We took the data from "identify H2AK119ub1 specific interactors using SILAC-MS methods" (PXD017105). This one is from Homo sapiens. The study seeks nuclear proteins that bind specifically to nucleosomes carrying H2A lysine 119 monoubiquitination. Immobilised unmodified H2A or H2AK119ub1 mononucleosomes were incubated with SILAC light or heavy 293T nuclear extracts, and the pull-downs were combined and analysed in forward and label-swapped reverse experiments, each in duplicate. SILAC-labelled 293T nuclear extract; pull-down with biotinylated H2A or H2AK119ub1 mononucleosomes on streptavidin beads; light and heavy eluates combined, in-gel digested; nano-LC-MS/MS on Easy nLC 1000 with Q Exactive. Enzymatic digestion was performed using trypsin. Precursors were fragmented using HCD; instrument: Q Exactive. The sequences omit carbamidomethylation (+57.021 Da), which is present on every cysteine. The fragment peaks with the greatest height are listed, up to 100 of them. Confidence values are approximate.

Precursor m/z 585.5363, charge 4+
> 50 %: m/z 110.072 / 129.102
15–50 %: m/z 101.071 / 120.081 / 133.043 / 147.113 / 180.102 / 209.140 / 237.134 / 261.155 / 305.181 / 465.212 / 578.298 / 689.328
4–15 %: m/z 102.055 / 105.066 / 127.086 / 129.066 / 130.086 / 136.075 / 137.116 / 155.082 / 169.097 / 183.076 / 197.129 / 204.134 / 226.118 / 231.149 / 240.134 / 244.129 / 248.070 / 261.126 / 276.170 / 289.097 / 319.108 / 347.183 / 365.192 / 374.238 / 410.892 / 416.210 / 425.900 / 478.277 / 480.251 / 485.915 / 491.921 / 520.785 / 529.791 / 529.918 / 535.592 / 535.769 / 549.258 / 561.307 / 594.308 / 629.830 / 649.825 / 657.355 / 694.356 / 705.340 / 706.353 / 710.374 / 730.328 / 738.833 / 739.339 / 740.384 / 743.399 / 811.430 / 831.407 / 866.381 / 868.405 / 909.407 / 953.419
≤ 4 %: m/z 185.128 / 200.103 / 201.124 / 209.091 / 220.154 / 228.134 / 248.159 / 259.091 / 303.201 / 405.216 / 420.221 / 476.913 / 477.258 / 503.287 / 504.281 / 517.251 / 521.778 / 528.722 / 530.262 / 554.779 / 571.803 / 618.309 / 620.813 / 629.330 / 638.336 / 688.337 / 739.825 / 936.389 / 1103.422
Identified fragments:
y1 +K: 147.113
y2 +T: 248.159
y3 +G: 305.181
y4 +C: 465.212
y5 +L: 578.298
y6 +Q: 706.353
y7 +C: 866.381
y8 +S: 953.419
b2 +HV: 237.134
b3 +Q: 365.192
b4 +L: 478.277
b7 +THD: 831.407
b7(2+): 416.210
b8(2+) +K: 480.251
b9(2+) +V: 529.791
b10(2+) +E: 594.308
b11(2+) +A: 629.830
b11(3+): 420.221
b13(3+) +QS: 491.921
y1-H2O: 129.102
y1-NH3: 130.086
y6-H2O: 688.337
y6-NH3: 689.328
y8-NH3: 936.389
b3-H2O: 347.183
b5-H2O: 561.307
b9-H2O(2+): 520.785
a2: 209.140
CGT internal: 319.108
immonium Q: 101.071
immonium E: 102.055
immonium H: 110.072
immonium C(cam): 133.043
Top hit: HVQLTHDKVEAQSCQLCGTK, 0.99
Mods: only the fixed ones
Elemental formula: C96H159N31O33S2
Precursor error: +0.1 ppm
Backbone bonds with an ion: 16 of 19
Source protein: PR domain zinc finger protein 15 (PRDM15, P57071)
Position in protein: 848-867
Protein's organism: Homo sapiens